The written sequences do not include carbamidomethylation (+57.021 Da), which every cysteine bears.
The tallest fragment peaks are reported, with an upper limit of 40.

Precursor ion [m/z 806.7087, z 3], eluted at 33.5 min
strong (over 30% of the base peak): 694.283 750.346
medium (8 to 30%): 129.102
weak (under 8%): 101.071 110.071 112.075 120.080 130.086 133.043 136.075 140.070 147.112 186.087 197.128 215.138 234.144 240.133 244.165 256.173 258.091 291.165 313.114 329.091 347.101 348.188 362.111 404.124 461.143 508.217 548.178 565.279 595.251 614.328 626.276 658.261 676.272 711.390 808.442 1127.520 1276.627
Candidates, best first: {"MSFSEQQCKQPCVPPPCLPK": 0.90}
Formula: C103H164N28O31S4
Explained intensity: 15%
Peak identities:
immonium Q	101.071
immonium F	120.080
y1-H2O	129.102
y1-NH3	130.086
immonium C(cam)	133.043
y1	147.112
y2	244.165
y5	614.328
y6	711.390
y7	808.442
b19-H2O²⁺	1127.520

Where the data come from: Sample details: run type: standard. Ion dissociation was performed by HCD. Source: synthetic peptides.